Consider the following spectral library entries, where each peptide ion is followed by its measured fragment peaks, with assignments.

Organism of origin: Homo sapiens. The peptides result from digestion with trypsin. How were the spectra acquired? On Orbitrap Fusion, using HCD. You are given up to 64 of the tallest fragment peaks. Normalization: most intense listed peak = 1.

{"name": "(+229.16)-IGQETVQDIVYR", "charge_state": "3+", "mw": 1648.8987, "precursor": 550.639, "mz_array": [120.080, 136.076, 158.092, 173.128, 175.119, 195.077, 201.123, 226.254, 226.286, 230.170, 235.144, 244.091, 260.641, 263.643, 274.639, 286.154, 309.150, 315.259, 321.158, 331.217, 331.659, 338.182, 343.254, 357.178, 358.682, 361.706, 367.197, 370.710, 376.274, 381.193, 388.237, 400.274, 405.264, 406.248, 417.301, 437.253, 457.257, 500.336, 520.274, 522.270, 528.332, 548.266, 629.380, 634.311, 657.376, 661.307, 662.311, 665.362, 714.402, 730.429, 733.384, 740.416, 758.422, 760.387, 761.380, 776.397, 793.422, 830.473, 846.467, 857.472, 874.465, 892.493, 959.555, 987.547], "intensity_array": [0.05, 0.06, 0.05, 0.04, 0.17, 0.03, 0.06, 0.06, 0.07, 0.18, 0.03, 0.07, 0.03, 0.05, 0.06, 0.11, 0.03, 0.06, 0.08, 0.04, 0.13, 0.11, 0.12, 0.04, 0.13, 0.03, 0.08, 0.05, 0.05, 0.13, 0.06, 0.13, 0.07, 0.05, 0.06, 0.09, 0.05, 0.07, 0.03, 0.03, 0.23, 0.20, 0.06, 0.04, 0.27, 0.04, 0.99, 0.19, 0.05, 0.04, 0.33, 0.14, 0.17, 0.06, 1.00, 0.08, 0.21, 0.03, 0.10, 0.04, 0.66, 0.04, 0.03, 0.14], "label": ["", "imm(Y)", "y1-NH3", "", "y1", "", "", "", "", "tag ion", "", "", "", "", "", "", "", "a1", "y2-NH3", "", "", "y2", "b1", "internal QDI", "", "", "", "", "", "", "", "b2", "", "", "", "y3", "", "a3", "", "", "b3", "", "a4", "", "b4", "", "", "y5", "", "a5", "", "b5-H2O", "b5", "", "", "y6-NH3", "y6", "", "", "", "", "y7", "", ""]}
Estimated probability: 0.99